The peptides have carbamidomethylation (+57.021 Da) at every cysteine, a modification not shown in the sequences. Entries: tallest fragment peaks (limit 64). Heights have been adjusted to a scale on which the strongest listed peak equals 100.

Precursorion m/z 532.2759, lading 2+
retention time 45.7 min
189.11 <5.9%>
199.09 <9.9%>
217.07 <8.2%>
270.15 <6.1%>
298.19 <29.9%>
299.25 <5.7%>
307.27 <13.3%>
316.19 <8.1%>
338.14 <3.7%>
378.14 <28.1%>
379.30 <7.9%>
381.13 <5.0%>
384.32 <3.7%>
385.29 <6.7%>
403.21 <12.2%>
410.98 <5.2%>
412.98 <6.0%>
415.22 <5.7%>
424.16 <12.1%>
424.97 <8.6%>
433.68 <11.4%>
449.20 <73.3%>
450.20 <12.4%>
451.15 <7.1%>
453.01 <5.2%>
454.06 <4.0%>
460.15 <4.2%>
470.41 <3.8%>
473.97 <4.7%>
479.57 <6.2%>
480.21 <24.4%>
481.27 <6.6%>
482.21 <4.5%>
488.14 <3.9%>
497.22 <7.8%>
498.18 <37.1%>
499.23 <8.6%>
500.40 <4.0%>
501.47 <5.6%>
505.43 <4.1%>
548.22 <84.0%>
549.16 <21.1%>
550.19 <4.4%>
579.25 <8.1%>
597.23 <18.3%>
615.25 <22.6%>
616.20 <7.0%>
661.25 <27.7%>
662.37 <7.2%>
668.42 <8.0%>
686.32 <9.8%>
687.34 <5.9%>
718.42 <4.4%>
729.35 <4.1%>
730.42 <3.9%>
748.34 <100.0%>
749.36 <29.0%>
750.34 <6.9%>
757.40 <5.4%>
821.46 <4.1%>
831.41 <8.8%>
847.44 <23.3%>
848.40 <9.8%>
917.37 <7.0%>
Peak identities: 378.14: y3 +ACK, 449.20: y4 +A, 548.22: y5 +V, 661.25: y6 +L, 748.34: y7 +S, 847.44: y8 +V, 424.16: y8(2+), 217.07: b2 +DT, 316.19: b3 +V, 403.21: b4 +S, 615.25: b6 +LV, 686.32: b7 +A, 757.40: b8 +A, 917.37: b9 +C, 199.09: b2-18, 298.19: b3-18, 498.18: b5-18, 597.23: b6-18, 668.42: b7-18, 189.11: a2, 729.35: a8, 379.30: y3 isotope, 450.20: y4 isotope, 499.23: b5-18 isotope, 549.16: y5 isotope, 616.20: b6 isotope, 662.37: y6 isotope, 749.36: y7 isotope, 848.40: y8 isotope
Sequence: DTVSLVAACK [99%]
Mods: only the fixed ones; Formula: C44H78N12O16S; Error: -0.7 ppm; Share of listed intensity explained: 74%; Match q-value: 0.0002; Protein: Carmine, isoform A (cm, O76928); Residues: 60-69; Taxon: Drosophila melanogaster; Neutral mass: 1062.537 Da; Residues the ladder does not order: D1-T2

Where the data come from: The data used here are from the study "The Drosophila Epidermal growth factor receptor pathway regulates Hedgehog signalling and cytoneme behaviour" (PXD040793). Sample: Drosophila melanogaster. Recorded for this sample: material: whole larvae; genotype: act-Gal4, Gal80ts > UAS-RFP; treatment: RFP-Trap pull-down of RFP alone (control); time: 18 h transgene expression; extract: RFP-Trap immunoprecipitate. The digestion used trypsin. Mass spectrometer LTQ Orbitrap Velos, fragmentation CID. Fragment masses are of low resolution, good to about 0.5 m/z.